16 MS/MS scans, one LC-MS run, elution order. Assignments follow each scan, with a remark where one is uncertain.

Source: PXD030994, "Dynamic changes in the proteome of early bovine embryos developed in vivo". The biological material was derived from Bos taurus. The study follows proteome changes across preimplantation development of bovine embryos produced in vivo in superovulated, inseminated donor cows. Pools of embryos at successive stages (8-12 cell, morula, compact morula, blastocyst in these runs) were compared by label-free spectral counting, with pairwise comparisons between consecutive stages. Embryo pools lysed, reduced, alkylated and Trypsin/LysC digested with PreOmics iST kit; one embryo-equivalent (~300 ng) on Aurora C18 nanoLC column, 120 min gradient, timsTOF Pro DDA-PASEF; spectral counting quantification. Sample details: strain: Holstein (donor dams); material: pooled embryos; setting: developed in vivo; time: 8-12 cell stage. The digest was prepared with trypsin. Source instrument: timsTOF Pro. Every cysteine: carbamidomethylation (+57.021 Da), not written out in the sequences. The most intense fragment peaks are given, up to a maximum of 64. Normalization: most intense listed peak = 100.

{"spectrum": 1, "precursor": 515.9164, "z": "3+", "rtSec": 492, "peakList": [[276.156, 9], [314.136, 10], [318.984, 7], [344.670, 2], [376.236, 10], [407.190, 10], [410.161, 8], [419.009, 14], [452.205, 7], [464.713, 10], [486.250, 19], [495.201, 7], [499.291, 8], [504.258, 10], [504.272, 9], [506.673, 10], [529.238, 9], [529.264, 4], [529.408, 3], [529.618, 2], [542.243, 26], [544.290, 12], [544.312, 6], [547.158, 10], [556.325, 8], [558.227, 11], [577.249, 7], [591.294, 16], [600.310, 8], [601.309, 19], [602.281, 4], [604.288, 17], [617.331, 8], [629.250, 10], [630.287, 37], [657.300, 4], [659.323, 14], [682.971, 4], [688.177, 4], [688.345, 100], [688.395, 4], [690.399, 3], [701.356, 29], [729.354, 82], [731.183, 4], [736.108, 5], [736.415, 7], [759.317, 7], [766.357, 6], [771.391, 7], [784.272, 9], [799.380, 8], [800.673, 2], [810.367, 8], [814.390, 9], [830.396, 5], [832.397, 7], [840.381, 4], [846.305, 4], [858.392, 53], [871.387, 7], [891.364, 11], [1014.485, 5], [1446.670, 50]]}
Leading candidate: VERTGGEEPSEVEK [secure]
Peak identities: 276.156 -> y2 | 504.272 -> y4 | 591.294 -> y5 | 688.345 -> y6 | 659.323 -> y12²⁺ | 1446.670 -> y13 | 600.310 -> b6 | 729.354 -> b7 | 858.392 -> b8 | 486.250 -> y4-H2O | 799.380 -> y7-H2O | 464.713 -> y8-H2O²⁺ | 840.381 -> b8-H2O | 577.249 -> b11-H2O²⁺ | 701.356 -> a7 | 830.396 -> a8 | 314.136 -> internal EPS | 542.243 -> internal PSEVE

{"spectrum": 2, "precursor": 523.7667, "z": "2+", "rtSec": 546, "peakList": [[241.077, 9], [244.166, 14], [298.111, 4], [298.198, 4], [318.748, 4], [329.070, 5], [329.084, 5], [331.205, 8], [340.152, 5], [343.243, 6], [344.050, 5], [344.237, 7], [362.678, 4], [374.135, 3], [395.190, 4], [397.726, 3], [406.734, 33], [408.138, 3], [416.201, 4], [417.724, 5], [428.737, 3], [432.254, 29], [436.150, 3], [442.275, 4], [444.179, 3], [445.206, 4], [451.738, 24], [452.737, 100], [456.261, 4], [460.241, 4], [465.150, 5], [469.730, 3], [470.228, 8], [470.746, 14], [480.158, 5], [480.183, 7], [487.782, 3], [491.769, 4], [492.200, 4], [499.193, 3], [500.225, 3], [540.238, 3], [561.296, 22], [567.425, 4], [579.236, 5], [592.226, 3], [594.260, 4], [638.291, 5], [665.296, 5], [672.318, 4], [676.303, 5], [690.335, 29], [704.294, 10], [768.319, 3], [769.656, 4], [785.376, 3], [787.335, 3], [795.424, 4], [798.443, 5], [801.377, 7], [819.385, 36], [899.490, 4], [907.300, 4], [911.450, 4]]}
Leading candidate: M[Oxidation]SNNQIVPK [probable]
Peak identities: 244.166 -> y2 | 406.734 -> y7²⁺ | 899.490 -> y8 | 704.294 -> b6 | 795.424 -> y7-NH3 | 785.376 -> b7-H2O | 491.769 -> precursor-CH4SO²⁺

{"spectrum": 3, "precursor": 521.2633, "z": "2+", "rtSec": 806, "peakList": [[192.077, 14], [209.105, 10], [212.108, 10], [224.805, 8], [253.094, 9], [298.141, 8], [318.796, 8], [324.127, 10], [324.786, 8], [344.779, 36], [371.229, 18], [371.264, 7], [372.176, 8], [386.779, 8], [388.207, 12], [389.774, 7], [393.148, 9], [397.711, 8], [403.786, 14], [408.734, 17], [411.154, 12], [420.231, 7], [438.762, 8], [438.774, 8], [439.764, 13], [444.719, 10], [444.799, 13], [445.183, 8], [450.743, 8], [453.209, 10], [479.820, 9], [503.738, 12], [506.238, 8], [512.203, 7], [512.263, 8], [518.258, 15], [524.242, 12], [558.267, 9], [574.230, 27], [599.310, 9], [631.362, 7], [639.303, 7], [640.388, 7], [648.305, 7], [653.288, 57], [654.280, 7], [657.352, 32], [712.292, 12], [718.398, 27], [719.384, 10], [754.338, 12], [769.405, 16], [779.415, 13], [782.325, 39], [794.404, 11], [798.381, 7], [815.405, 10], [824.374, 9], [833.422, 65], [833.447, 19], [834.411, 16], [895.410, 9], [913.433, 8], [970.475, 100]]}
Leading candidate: AHDSLEELK [secure]
Peak identities: 631.362 -> y5 | 718.398 -> y6 | 833.422 -> y7 | 970.475 -> y8 | 209.105 -> b2 | 324.127 -> b3 | 411.154 -> b4 | 524.242 -> b5 | 653.288 -> b6 | 782.325 -> b7 | 895.410 -> b8 | 371.229 -> y3-H2O | 815.405 -> y7-H2O | 393.148 -> b4-H2O | 506.238 -> b5-H2O | 512.263 -> precursor-H2O²⁺ | 372.176 -> internal LEE | 453.209 -> internal HDSL

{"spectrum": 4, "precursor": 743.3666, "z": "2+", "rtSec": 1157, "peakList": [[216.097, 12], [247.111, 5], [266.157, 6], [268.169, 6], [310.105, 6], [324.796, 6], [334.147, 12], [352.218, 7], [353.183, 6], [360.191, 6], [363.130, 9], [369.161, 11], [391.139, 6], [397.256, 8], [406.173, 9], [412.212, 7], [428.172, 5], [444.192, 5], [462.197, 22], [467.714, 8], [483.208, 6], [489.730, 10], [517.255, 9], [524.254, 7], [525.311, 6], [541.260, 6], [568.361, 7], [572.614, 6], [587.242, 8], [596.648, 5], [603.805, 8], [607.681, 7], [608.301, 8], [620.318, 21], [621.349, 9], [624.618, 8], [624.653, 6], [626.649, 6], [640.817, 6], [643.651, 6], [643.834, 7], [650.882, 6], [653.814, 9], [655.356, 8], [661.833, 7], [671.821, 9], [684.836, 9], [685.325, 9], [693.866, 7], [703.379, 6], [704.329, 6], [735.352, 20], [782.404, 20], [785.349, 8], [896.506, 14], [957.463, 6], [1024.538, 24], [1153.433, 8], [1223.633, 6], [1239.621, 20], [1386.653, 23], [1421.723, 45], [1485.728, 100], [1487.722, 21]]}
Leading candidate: VM[Oxidation]SQEIQEQLHK [secure]
Peak identities: 397.256 -> y3 | 525.311 -> y4 | 782.404 -> y6 | 1024.538 -> y8 | 1239.621 -> y10 | 620.318 -> y10²⁺ | 1386.653 -> y11 | 247.111 -> b2 | 334.147 -> b3 | 462.197 -> b4 | 704.329 -> b6 | 684.836 -> y11-H2O²⁺ | 685.325 -> y11-NH3²⁺ | 444.192 -> b4-H2O | 1485.728 -> precursor | 363.130 -> internal M[Oxidation]SQ

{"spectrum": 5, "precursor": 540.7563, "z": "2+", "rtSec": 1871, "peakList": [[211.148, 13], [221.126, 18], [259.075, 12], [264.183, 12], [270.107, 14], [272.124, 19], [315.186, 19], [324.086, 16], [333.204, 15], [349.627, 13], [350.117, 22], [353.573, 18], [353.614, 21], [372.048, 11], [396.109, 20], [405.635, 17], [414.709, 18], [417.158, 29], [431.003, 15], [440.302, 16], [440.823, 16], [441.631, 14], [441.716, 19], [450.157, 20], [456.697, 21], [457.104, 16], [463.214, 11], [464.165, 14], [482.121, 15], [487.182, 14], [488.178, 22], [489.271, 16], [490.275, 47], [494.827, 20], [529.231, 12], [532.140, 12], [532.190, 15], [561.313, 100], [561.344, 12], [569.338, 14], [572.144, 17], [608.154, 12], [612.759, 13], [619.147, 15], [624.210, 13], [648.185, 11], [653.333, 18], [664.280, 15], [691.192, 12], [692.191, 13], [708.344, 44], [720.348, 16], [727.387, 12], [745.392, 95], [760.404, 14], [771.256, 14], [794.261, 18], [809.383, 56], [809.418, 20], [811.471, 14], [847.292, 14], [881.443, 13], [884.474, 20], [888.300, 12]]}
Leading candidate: DGVTM[Oxidation]APAFR [probable]
Peak identities: 490.275 -> y4 | 561.313 -> y5 | 708.344 -> y6 | 809.383 -> y7 | 272.124 -> b3 | 745.392 -> y7-CH4SO

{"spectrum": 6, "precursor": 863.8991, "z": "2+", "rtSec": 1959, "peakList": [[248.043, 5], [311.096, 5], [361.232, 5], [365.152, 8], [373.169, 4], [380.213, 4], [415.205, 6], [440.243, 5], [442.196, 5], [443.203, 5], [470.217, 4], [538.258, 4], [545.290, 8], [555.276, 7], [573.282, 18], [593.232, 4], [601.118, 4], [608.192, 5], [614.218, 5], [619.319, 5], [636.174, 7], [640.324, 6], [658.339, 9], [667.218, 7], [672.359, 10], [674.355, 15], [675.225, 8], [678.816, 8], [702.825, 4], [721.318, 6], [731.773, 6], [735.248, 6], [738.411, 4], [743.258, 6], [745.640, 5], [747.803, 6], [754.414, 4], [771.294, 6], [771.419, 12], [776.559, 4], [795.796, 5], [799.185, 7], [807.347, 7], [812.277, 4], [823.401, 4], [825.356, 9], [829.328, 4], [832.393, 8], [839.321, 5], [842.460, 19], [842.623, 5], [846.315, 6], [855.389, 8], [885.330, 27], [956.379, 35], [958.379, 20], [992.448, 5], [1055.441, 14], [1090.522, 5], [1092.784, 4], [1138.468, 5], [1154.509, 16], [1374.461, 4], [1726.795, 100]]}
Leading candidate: IGDSSIVVAGGM[Oxidation]ENM[Oxidation]SK [probable]
Peak identities: 771.294 -> y6 | 885.330 -> y8 | 956.379 -> y9 | 1055.441 -> y10 | 1154.509 -> y11 | 807.347 -> y16²⁺ | 373.169 -> b4 | 573.282 -> b6 | 672.359 -> b7 | 771.419 -> b8 | 842.460 -> b9 | 442.196 -> b5-H2O | 555.276 -> b6-H2O | 545.290 -> a6 | 855.389 -> precursor-NH3²⁺ | 1726.795 -> precursor

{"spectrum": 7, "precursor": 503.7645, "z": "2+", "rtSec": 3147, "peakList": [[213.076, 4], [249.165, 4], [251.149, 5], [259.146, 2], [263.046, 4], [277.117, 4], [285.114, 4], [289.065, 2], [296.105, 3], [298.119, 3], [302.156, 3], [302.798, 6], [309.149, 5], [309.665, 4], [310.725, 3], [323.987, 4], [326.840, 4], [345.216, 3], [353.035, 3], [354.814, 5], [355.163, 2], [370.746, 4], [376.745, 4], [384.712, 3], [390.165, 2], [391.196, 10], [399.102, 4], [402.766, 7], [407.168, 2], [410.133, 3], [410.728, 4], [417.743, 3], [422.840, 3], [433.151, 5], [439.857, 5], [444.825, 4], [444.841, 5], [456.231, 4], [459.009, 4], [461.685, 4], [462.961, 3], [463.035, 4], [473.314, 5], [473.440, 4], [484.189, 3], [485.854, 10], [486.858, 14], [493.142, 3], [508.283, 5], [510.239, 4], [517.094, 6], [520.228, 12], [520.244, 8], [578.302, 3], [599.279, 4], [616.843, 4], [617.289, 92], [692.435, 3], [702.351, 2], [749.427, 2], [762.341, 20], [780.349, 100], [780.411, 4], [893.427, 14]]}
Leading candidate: LLYESPER [favoured]
Peak identities: 617.289 -> y5 | 309.149 -> y5²⁺ | 780.349 -> y6 | 893.427 -> y7 | 599.279 -> y5-H2O | 762.341 -> y6-H2O

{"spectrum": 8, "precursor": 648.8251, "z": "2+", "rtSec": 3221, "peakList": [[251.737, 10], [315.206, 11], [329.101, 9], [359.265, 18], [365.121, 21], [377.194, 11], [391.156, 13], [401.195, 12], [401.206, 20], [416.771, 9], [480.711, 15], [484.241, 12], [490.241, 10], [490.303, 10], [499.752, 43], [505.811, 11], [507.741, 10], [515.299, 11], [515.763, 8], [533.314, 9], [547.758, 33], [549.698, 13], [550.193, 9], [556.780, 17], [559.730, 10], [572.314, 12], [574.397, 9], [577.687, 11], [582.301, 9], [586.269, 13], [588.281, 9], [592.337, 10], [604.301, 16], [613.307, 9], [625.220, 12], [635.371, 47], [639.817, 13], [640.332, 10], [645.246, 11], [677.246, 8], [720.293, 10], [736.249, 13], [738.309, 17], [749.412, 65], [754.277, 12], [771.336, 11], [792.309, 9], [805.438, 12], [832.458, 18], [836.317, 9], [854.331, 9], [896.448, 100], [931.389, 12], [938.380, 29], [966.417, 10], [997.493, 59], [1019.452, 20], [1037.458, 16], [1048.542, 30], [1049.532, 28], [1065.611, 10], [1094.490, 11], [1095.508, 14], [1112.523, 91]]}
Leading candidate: ALDTM[Oxidation]NFEVIK [secure]
Peak identities: 359.265 -> y3 | 635.371 -> y5 | 749.412 -> y6 | 896.448 -> y7 | 997.493 -> y8 | 1112.523 -> y9 | 613.307 -> y10²⁺ | 401.206 -> b4 | 938.380 -> b8 | 1037.458 -> b9 | 490.241 -> y8-H2O²⁺ | 1095.508 -> y9-NH3 | 547.758 -> y9-H2O²⁺ | 604.301 -> y10-H2O²⁺ | 645.246 -> b6-NH3 | 792.309 -> b7-NH3 | 1019.452 -> b9-H2O | 639.817 -> precursor-H2O²⁺ | 391.156 -> internal NFE

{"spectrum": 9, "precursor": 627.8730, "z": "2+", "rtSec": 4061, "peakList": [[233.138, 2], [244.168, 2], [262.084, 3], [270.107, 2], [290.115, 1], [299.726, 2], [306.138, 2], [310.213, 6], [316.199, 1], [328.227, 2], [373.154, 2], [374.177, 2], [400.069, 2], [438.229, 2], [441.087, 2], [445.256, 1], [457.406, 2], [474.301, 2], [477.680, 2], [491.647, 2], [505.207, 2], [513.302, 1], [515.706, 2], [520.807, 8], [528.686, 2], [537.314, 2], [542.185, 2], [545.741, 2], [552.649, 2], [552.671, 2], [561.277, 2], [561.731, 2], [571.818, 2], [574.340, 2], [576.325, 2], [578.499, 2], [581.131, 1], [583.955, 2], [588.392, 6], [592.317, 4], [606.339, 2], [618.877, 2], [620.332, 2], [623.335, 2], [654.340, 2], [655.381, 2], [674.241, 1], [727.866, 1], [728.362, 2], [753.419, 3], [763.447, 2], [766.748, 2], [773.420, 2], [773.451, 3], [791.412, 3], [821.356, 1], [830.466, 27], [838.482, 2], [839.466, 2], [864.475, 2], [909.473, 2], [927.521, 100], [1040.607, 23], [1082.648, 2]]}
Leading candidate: LTLPGDKNRLK [probable]
Peak identities: 773.451 -> y6 | 830.466 -> y7 | 927.521 -> y8 | 1040.607 -> y9 | 520.807 -> y9²⁺ | 513.302 -> y4-NH3 | 310.213 -> b3-H2O | 270.107 -> internal PGD

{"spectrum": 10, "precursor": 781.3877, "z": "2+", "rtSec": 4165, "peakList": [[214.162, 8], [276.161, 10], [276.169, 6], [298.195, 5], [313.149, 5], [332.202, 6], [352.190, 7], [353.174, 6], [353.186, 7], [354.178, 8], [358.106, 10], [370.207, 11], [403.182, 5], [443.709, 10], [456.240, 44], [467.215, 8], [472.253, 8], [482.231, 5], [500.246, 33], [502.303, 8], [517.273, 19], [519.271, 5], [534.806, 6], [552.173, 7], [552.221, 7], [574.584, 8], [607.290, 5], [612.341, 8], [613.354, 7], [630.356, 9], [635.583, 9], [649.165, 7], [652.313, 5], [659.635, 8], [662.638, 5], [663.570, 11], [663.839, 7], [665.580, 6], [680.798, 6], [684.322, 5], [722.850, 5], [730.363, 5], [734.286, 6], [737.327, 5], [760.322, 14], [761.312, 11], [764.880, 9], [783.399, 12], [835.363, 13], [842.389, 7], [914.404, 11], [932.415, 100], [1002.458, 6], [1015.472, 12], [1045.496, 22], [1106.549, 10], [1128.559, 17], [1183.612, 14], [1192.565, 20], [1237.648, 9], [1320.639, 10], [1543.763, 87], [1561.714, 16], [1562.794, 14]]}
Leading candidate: QLQFLPLDDSEEK [probable]
Peak identities: 835.363 -> y7 | 932.415 -> y8 | 1045.496 -> y9 | 1192.565 -> y10 | 370.207 -> b3 | 517.273 -> b4 | 630.356 -> b5 | 914.404 -> y8-H2O | 500.246 -> b4-NH3 | 612.341 -> b5-H2O

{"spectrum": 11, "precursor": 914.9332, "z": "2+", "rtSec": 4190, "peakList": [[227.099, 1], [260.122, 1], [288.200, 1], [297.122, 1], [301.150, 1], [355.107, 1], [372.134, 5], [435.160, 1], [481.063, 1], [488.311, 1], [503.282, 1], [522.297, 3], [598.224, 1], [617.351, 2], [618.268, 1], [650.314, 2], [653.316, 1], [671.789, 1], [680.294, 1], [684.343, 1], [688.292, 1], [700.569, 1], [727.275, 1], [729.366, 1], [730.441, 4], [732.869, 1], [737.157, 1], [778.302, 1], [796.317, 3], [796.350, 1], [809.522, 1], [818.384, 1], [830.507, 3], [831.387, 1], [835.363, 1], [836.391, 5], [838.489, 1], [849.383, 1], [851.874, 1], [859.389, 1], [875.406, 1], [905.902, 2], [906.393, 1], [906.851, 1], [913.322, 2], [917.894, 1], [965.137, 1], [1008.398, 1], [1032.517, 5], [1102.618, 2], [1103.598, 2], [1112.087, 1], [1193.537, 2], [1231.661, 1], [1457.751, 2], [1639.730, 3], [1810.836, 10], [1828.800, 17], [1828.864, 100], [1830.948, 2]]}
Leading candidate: CPNPEEGESVLELSLR [probable]
Peak identities: 288.200 -> y2 | 488.311 -> y4 | 617.351 -> y5 | 730.441 -> y6 | 1102.618 -> y10 | 1231.661 -> y11 | 1457.751 -> y13 | 729.366 -> y13²⁺ | 372.134 -> b3 | 598.224 -> b5 | 727.275 -> b6 | 913.322 -> b8 | 355.107 -> b3-NH3 | 1828.864 -> precursor

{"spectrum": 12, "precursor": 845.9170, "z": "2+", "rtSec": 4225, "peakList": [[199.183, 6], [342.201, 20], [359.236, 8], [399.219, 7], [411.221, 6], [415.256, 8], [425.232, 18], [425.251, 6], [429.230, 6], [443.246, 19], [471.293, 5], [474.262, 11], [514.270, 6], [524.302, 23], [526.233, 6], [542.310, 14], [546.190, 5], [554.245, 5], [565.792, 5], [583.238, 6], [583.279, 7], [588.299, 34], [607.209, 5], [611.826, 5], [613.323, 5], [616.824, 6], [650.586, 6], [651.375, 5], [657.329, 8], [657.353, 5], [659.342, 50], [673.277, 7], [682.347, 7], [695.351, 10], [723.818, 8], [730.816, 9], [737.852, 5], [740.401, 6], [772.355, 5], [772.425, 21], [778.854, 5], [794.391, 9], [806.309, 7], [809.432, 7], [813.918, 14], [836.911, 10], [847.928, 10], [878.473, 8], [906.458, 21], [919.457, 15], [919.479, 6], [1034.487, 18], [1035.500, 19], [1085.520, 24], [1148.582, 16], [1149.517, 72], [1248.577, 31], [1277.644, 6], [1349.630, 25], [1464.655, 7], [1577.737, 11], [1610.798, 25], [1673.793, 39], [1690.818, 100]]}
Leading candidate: LLDTVDDM[Oxidation]LANDIAR [secure]
Peak identities: 359.236 -> y3 | 474.262 -> y4 | 588.299 -> y5 | 659.342 -> y6 | 772.425 -> y7 | 919.457 -> y8 | 1034.487 -> y9 | 1149.517 -> y10 | 1248.577 -> y11 | 1349.630 -> y12 | 1464.655 -> y13 | 1577.737 -> y14 | 342.201 -> b3 | 443.246 -> b4 | 542.310 -> b5 | 657.329 -> b6 | 772.355 -> b7 | 723.818 -> y13-H2O²⁺ | 425.232 -> b4-H2O | 524.302 -> b5-H2O | 1085.520 -> b10-H2O | 199.183 -> a2 | 813.918 -> precursor-CH4SO²⁺ | 836.911 -> precursor-H2O²⁺ | 1690.818 -> precursor | 429.230 -> internal LDTV

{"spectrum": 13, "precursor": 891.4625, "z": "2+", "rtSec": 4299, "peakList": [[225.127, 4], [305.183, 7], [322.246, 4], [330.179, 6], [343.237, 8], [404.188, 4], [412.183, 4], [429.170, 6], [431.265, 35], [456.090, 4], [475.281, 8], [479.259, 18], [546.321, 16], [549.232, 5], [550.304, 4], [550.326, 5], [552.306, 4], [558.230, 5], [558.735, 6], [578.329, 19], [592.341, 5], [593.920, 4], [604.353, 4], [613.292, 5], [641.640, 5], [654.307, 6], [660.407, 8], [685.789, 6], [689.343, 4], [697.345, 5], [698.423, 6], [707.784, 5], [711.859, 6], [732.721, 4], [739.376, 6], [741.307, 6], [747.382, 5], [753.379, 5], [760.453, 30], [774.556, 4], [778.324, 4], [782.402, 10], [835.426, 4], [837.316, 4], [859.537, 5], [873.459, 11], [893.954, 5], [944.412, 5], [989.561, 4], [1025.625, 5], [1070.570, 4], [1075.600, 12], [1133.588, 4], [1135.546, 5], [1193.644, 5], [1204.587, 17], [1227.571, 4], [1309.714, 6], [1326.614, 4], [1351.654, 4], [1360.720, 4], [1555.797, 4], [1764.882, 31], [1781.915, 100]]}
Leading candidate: LSANSSFSEVTLAGLASK [probable]
Peak identities: 305.183 -> y3 | 475.281 -> y5 | 546.321 -> y6 | 760.453 -> y8 | 859.537 -> y9 | 1075.600 -> y11 | 1309.714 -> y13 | 747.382 -> y15-NH3²⁺ | 782.402 -> y16-H2O²⁺

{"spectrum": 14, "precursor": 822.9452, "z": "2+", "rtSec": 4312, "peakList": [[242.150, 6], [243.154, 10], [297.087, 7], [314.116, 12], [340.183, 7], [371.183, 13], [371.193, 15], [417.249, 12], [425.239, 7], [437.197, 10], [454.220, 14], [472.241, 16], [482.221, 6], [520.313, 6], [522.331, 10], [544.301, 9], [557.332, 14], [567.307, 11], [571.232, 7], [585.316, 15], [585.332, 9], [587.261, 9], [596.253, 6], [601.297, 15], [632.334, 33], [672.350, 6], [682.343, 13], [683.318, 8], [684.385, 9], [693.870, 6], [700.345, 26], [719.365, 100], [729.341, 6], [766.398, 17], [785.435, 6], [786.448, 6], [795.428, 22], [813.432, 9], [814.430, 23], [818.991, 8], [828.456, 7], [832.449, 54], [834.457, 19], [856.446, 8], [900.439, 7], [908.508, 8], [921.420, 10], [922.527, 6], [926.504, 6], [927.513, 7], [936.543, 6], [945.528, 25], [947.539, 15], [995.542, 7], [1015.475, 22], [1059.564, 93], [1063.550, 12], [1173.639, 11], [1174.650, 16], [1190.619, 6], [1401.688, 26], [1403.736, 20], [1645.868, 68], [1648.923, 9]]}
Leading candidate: LQETLDLLSSQELR [secure]
Peak identities: 417.249 -> y3 | 632.334 -> y5 | 719.365 -> y6 | 832.449 -> y7 | 945.528 -> y8 | 1173.639 -> y10 | 1403.736 -> y12 | 766.398 -> y13²⁺ | 242.150 -> b2 | 371.193 -> b3 | 472.241 -> b4 | 585.332 -> b5 | 700.345 -> b6 | 813.432 -> b7 | 926.504 -> b8 | 927.513 -> y8-H2O | 693.870 -> y12-NH3²⁺ | 567.307 -> b5-H2O | 682.343 -> b6-H2O | 683.318 -> b6-NH3 | 795.428 -> b7-H2O | 908.508 -> b8-H2O | 995.542 -> b9-H2O | 672.350 -> a6 | 785.435 -> a7 | 814.430 -> precursor-NH3²⁺

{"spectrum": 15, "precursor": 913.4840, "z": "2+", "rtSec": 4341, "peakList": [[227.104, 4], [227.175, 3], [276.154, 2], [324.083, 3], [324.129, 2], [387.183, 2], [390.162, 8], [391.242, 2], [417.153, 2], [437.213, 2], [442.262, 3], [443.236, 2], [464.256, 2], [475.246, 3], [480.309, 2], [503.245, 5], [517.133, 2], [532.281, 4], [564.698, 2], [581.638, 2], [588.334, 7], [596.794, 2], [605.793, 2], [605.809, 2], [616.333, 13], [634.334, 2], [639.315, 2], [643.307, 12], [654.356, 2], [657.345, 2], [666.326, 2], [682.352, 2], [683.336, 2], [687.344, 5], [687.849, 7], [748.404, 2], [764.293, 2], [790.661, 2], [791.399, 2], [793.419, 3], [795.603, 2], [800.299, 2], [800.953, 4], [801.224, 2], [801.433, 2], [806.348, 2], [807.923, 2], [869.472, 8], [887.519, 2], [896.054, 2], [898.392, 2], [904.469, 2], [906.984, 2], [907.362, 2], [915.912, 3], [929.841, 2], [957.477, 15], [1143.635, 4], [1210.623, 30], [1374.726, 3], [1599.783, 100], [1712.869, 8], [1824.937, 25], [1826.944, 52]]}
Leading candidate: LLPEYPGVPLDVQEEK [probable]
Peak identities: 276.154 -> y2 | 957.477 -> y8 | 1210.623 -> y11 | 605.809 -> y11²⁺ | 687.344 -> y12²⁺ | 1599.783 -> y14 | 1712.869 -> y15 | 227.175 -> b2 | 616.333 -> b5 | 869.472 -> b8 | 387.183 -> y3-H2O | 791.399 -> y14-H2O²⁺ | 588.334 -> a5 | 904.469 -> precursor-H2O²⁺ | 390.162 -> internal PEY | 503.245 -> internal LPEY | 643.307 -> internal PEYPGV | 687.849 -> y12²⁺ M+1

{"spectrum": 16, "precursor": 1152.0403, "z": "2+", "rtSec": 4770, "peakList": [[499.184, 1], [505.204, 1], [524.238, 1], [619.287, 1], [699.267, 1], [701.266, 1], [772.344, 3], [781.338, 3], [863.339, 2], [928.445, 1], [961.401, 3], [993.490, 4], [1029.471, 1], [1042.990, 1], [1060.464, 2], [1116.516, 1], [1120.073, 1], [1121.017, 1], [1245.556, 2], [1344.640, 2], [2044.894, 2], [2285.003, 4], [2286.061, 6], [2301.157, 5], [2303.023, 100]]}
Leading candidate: FADNGIGLTLASGGTFPYDDGSK [uncertain]
Peak identities: 781.338 -> y7 | 1029.471 -> y9 | 928.445 -> y19²⁺ | 1042.990 -> y21²⁺ | 505.204 -> b5